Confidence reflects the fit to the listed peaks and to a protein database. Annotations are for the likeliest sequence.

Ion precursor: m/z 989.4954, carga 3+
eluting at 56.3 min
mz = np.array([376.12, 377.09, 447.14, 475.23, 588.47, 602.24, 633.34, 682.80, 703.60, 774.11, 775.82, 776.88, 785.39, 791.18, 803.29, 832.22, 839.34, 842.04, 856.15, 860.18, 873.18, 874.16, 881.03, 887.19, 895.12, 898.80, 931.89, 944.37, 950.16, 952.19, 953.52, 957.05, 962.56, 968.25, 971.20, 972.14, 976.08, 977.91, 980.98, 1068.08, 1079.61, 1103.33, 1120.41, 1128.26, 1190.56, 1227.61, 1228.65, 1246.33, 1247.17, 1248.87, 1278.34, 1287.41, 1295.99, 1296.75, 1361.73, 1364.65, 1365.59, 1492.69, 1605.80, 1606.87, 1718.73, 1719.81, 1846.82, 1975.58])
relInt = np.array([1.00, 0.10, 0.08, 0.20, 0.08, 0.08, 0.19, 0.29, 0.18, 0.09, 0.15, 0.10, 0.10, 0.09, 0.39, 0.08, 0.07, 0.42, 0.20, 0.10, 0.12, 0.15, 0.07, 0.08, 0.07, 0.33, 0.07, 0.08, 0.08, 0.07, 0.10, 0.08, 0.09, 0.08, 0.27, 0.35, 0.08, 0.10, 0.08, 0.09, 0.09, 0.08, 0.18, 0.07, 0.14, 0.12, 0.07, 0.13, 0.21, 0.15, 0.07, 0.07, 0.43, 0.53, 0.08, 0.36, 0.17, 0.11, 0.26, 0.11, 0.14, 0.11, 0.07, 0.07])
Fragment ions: 376.12 y(1) | 475.23 y(2) | 588.47 y(3) | 703.60 y(4) | 1120.41 y(7) | 1248.87 y(8) | 1361.73 y(9) | 887.19 y(13)++ | 944.37 y(14)++ | 950.16 b(6) | 1079.61 b(7) | 633.34 b(9)++ | 1364.65 b(10) | 682.80 b(10)++ | 1492.69 b(11) | 1605.80 b(12) | 803.29 b(12)++ | 1718.73 b(13) | 860.18 b(13)++ | 1846.82 b(14) | 1068.08 b(16)++ | 1295.99 b(20)++ | 1246.33 y(19)-H2O++ or b(19)++ | 377.09 y(1) 13C | 1365.59 b(10) 13C | 1606.87 b(12) 13C | 1719.81 b(13) 13C
Proposed peptide: (+229.16)-LDNC(+57.02)SMEDAVQILQQC(+57.02)EDLVK(+229.16)
Reliability: 0.99
Other contenders: none in contention
PTMs: a TMT 6/10/11-plex tag on the N-terminus, carbamidomethylation on C4, carbamidomethylation on C16 and a TMT 6/10/11-plex tag on K21; Elemental formula: C118[13C]8H210N30[15N]2O43S3; Precursor error: +1.4 ppm; Matched intensity: 51%; Backbone bonds with an ion: 14 of 20; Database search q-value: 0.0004; Source protein: Glutamate receptor-interacting protein 1 (GRIP1, Q9Y3R0); Location: 631-651; Taxon: Homo sapiens; Order not shown by the fragments: L1-M6, Q15-C16

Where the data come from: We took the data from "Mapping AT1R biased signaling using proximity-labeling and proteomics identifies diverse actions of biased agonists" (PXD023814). The sample material stems from Homo sapiens. Recorded for this sample: material: cells (streptavidin-enriched proximity-labeled proteins); genotype: doxycycline-inducible AT1R-APEX overexpression; extract: biotin-streptavidin enrichment; method: TMT multiplexed labeling, Orbitrap. Protease used: trypsin. Acquired with CID fragmentation. Fragment tolerance: 0.5 m/z.